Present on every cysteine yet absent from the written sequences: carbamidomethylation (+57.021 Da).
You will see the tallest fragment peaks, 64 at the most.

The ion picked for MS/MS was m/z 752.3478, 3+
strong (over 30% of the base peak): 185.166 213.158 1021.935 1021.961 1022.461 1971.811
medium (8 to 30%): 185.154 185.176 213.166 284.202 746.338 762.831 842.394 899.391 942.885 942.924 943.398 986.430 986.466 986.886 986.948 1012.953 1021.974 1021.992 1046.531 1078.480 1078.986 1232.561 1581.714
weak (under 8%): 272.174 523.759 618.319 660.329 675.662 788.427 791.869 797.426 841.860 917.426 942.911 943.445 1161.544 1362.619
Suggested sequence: VLASSDTGYEADEEKEEVQR (confident)
Molecular formula: C93H147N25O40 | Explained intensity: 62% | Cleavages seen: 12 of 19 | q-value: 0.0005 | From protein: Tetratricopeptide repeat protein (T265_01955, A0A074ZXP2) | Residues: 41-60 | Protein's organism: Opisthorchis viverrini | Order taken from the database: D6-T7, Y9-E10, E16-R20
Interpreted peaks: 660.329: y5, 788.427: y6, 1046.531: y8, 523.759: y8(2+), 1161.544: y9, 1232.561: y10, 762.831: y12(2+), 1581.714: y13, 899.391: y15(2+), 942.911: y16(2+), 1971.811: y17, 986.430: y17(2+), 1021.935: y18(2+), 1078.480: y19(2+), 213.158: b2, 284.202: b3, 1012.953: y18-H2O(2+), 185.166: a2, 746.338: prec-H2O(3+), 1078.986: y19(2+) 13C

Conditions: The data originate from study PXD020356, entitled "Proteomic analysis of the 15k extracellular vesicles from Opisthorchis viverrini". The biological source of the sample is Opisthorchis viverrini. Experimental condition: material: extracellular vesicles pelleting at 15,000 g (microvesicles); extract: EV cargo (luminal) proteins. The protease here was trypsin. Data were collected on TripleTOF 6600.